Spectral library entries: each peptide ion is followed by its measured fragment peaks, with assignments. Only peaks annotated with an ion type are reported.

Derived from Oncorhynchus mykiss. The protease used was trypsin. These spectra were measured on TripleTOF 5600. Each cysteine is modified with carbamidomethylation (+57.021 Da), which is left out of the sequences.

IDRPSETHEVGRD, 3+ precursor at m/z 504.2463
211.112 5 <b2-H2O>
356.676 21 <y6²⁺>
407.190 11 <y7²⁺>
446.233 28 <y4>
563.760 11 <y10²⁺>
575.282 100 <y5>
633.308 9 <y11-NH3²⁺>
670.352 16 <a6>
698.357 37 <b6>
699.319 16 <y12²⁺>
712.335 21 <y6>
781.385 22 <b7-H2O>
799.393 51 <b7>
936.468 9 <b8>
Posterior probability: 0.99

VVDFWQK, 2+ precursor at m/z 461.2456
235.105 2 <int. DF-CO>
257.161 3 <y2-H2O>
258.147 7 <y2-NH3>
263.104 2 <int. DF>
275.171 5 <y2>
306.160 1 <int. FW-CO>
314.170 3 <b3>
315.144 5 <int. WQ>
334.155 1 <int. FW>
362.173 2 <y5²⁺>
449.180 3 <int. DFW>
591.288 1 <y4-NH3>
608.318 8 <y4>
705.332 1 <y5-H2O>
706.316 4 <y5-NH3>
723.343 100 <y5>
822.410 32 <y6>
Posterior probability: 0.98